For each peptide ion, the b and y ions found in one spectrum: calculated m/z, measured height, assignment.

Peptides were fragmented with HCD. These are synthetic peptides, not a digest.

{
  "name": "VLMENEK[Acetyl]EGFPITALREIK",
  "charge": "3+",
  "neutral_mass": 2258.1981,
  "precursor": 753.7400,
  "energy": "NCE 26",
  "Mz": [147.113, 213.160, 260.197, 344.200, 473.243, 520.827, 622.872, 658.425, 687.393, 716.328, 729.462, 772.446, 830.509, 836.967, 886.434, 893.989, 943.594, 958.510, 1024.030, 1040.646, 1072.498, 1080.572, 1219.566, 1244.736, 1373.779],
  "ab": [4, 39, 6, 4, 3, 18, 11, 1, 15, 1, 3, 24, 9, 16, 1, 38, 2, 50, 100, 17, 2, 12, 2, 4, 1],
  "label": ["y1", "b2", "y2", "b3", "b4", "y9²⁺", "y11²⁺", "y5", "y12²⁺", "b6", "y6", "y13²⁺", "y7", "y14²⁺", "b7", "y15²⁺", "y8", "y16²⁺", "y17²⁺", "y9", "b9", "y18²⁺", "b10", "y11", "y12"]
}

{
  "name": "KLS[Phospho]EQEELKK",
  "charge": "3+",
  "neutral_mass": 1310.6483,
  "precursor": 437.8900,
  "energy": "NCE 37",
  "Mz": [147.113, 194.650, 242.186, 275.208, 388.292, 517.334, 538.227, 646.377, 666.286, 774.436],
  "ab": [37, 6, 100, 41, 29, 22, 6, 16, 2, 2],
  "label": ["y1", "y3²⁺", "b2", "y2", "y3", "y4", "b4", "y5", "b5", "y6"]
}

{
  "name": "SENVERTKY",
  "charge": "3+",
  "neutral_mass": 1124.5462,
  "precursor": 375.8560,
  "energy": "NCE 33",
  "Mz": [182.081, 217.082, 284.166, 310.176, 348.687, 398.222, 411.224, 455.243, 567.325, 696.367, 795.436, 909.479],
  "ab": [47, 30, 3, 9, 6, 15, 2, 6, 20, 100, 33, 4],
  "label": ["y1", "b2", "y4²⁺", "y2", "y5²⁺", "y6²⁺", "y3", "y7²⁺", "y4", "y5", "y6", "y7"]
}

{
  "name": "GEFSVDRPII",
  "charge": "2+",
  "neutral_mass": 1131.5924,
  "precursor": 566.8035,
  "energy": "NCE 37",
  "Mz": [132.102, 187.071, 245.186, 334.140, 342.239, 421.172, 444.714, 498.340, 613.367, 712.435, 791.368, 799.467, 946.536, 1001.505],
  "ab": [6, 35, 2, 5, 12, 2, 1, 27, 51, 50, 6, 100, 34, 2],
  "label": ["y1", "b2", "y2", "b3", "y3", "b4", "b8²⁺", "y4", "y5", "y6", "b7", "y7", "y8", "b9"]
}

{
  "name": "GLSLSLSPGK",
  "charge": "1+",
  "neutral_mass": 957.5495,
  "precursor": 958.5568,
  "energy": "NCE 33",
  "Mz": [147.113, 204.134, 258.145, 301.187, 371.229, 388.219, 458.261, 501.303, 588.335, 658.377, 788.451],
  "ab": [3, 12, 15, 100, 8, 61, 12, 12, 21, 10, 8],
  "label": ["y1", "y2", "b3", "y3", "b4", "y4", "b5", "y5", "y6", "b7", "y8"]
}

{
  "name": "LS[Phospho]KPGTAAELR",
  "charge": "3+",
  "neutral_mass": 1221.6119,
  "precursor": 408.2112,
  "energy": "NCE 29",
  "Mz": [175.119, 280.164, 281.090, 288.203, 407.725, 417.246, 471.772, 488.283, 555.271, 559.320, 660.367, 717.389, 814.442],
  "ab": [20, 2, 1, 46, 40, 29, 4, 56, 1, 37, 12, 42, 100],
  "label": ["y1", "y5²⁺", "b2", "y2", "y8²⁺", "y3", "y9²⁺", "y4", "y10²⁺", "y5", "y6", "y7", "y8"]
}

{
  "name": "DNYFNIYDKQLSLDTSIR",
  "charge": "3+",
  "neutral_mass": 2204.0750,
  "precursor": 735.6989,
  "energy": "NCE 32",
  "Mz": [175.119, 230.077, 288.203, 393.140, 476.283, 540.209, 580.835, 591.310, 638.349, 704.394, 719.880, 767.336, 776.422, 791.426, 833.444, 904.510, 906.978, 988.510, 1032.568, 1160.663, 1173.521, 1275.690, 1301.580, 1438.754, 1551.838],
  "ab": [19, 88, 5, 29, 51, 4, 9, 47, 8, 37, 20, 10, 8, 100, 19, 49, 35, 13, 25, 8, 3, 11, 5, 9, 2],
  "label": ["y1", "b2", "y2", "b3", "y4", "b4", "y10²⁺", "y5", "y11²⁺", "y6", "y12²⁺", "b6", "y13²⁺", "y7", "y14²⁺", "y8", "y15²⁺", "y16²⁺", "y9", "y10", "b9", "y11", "b10", "y12", "y13"]
}

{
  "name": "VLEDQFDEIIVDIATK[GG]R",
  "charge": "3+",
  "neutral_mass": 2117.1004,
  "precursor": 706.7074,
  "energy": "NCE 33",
  "Mz": [175.119, 213.160, 342.202, 351.716, 409.230, 417.257, 457.229, 458.764, 515.306, 518.305, 571.848, 585.288, 589.342, 702.426, 732.356, 767.417, 817.453, 847.383, 916.521, 953.481, 976.426, 1029.605, 1089.510, 1142.689, 1202.594, 1271.732, 1386.759, 1416.689, 1533.827],
  "ab": [8, 27, 4, 3, 1, 9, 3, 3, 2, 43, 1, 5, 86, 44, 7, 3, 100, 12, 89, 3, 39, 44, 34, 9, 8, 4, 7, 2, 2],
  "label": ["y1", "b2", "b3", "y5²⁺", "y6²⁺", "y2", "b4", "y7²⁺", "y8²⁺", "y3", "y9²⁺", "b5", "y4", "y5", "b6", "y12²⁺", "y6", "b7", "y7", "y15²⁺", "b8", "y8", "b9", "y9", "b10", "y10", "y11", "b12", "y12"]
}

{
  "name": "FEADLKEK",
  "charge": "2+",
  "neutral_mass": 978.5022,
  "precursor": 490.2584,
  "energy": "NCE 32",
  "Mz": [147.113, 276.155, 277.118, 348.155, 352.203, 404.250, 416.724, 463.182, 517.334, 632.361, 703.398, 832.441],
  "ab": [6, 11, 57, 4, 4, 16, 4, 4, 31, 18, 100, 31],
  "label": ["y1", "y2", "b2", "b3", "y6²⁺", "y3", "y7²⁺", "b4", "y4", "y5", "y6", "y7"]
}

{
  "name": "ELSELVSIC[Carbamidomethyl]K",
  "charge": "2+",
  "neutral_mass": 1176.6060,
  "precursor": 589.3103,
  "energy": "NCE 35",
  "Mz": [147.113, 243.134, 307.143, 330.166, 420.228, 459.209, 507.260, 572.293, 606.328, 719.412, 848.455, 935.487],
  "ab": [34, 18, 100, 30, 23, 3, 99, 1, 65, 48, 14, 61],
  "label": ["y1", "b2", "y2", "b3", "y3", "b4", "y4", "b5", "y5", "y6", "y7", "y8"]
}

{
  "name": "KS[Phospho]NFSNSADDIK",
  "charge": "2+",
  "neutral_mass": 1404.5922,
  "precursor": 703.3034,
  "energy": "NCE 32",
  "Mz": [147.113, 260.197, 296.101, 375.224, 490.251, 561.288, 648.320, 762.363, 849.395, 996.463, 1110.506, 1146.410, 1277.505],
  "ab": [76, 100, 6, 30, 14, 11, 16, 14, 48, 22, 38, 27, 5],
  "label": ["y1", "y2", "b2", "y3", "y4", "y5", "y6", "y7", "y8", "y9", "y10", "b10", "y11"]
}

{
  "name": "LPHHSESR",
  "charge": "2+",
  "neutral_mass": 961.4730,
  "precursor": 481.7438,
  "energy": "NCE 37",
  "Mz": [175.119, 211.144, 262.151, 308.146, 348.203, 376.675, 391.194, 425.202, 478.226, 615.284, 752.343, 849.396],
  "ab": [18, 3, 31, 29, 6, 36, 4, 14, 53, 100, 30, 9],
  "label": ["y1", "b2", "y2", "y5²⁺", "b3", "y6²⁺", "y3", "y7²⁺", "y4", "y5", "y6", "y7"]
}

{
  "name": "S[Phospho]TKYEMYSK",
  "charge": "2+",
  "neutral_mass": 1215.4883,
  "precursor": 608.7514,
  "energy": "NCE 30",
  "Mz": [147.113, 234.145, 397.208, 474.728, 525.252, 528.249, 657.291, 820.355, 948.450],
  "ab": [20, 29, 12, 13, 10, 15, 19, 100, 5],
  "label": ["y1", "y2", "y3", "y7²⁺", "y8²⁺", "y4", "y5", "y6", "y7"]
}